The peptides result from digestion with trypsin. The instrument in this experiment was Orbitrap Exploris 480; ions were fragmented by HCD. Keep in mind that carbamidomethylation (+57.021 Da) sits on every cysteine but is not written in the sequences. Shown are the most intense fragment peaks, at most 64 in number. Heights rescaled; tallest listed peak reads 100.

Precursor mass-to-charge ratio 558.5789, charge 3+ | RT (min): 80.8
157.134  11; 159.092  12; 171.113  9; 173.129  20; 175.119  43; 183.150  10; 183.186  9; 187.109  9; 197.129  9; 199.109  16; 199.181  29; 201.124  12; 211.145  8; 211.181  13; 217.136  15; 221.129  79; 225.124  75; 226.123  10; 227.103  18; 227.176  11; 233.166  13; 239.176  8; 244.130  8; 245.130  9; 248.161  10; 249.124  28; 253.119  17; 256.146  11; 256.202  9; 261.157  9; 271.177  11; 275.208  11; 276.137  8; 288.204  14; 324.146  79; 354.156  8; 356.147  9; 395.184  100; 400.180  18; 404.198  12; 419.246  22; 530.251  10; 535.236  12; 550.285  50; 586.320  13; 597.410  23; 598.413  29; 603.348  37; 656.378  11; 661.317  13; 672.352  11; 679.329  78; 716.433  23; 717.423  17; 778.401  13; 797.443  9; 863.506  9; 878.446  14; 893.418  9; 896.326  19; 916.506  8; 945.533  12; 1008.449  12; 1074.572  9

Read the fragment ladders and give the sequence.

A neutral mass of 1672.715 Da follows from the precursor at m/z 558.5789 with charge 3+.

Here is the y series, read from the C-terminus and starting from water plus a proton (19.018):
y1 175.119: +156.101 = R
y2 288.204: +113.085 = L/I
y3 419.246: +131.042 = M
y4 550.285: +131.039 = M
y5 679.329: +129.044 = E
y6 778.401: +99.072 = V
y7 893.418: +115.017 = D
y8 1008.449: +115.031 = D
Taking the last y ion from MH+ leaves 665.27 = unidentified residues

b series from the N-terminal end, starting value H+ (1.007):
b2 276.137: +275.130 = tentatively F + Q, or K + M(+15.99), order unknown
b3 404.198: +128.061 = Q
b4 535.236: +131.038 = M
b? 896.326: +361.090 = unidentified residues

Across the two ladders, b 535.236 to the complement of y 1008.449: 131.04 = M

Combined: [gap 275.130]QMMDDVEMMLR. These steps give only the mass of each gap. Mass does not tell L from I, so L stands for either.

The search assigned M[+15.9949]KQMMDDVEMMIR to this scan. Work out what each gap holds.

M[+15.9949]K weighs 275.130, for the gap of 275.130.
Calculated mass 1672.712 Da; observed 1672.715 Da.

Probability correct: 98%
Identified fragments: y_1 = 175.119, y_2-17 = 271.177, b_2 = 276.137, y_2 = 288.204, b_3 = 404.198, y_3 = 419.246, b_4 = 535.236, y_4 = 550.285, y_5-18 = 661.317, y_5 = 679.329, y_6 = 778.401, y_7 = 893.418, b_7 = 896.326, y_8 = 1008.449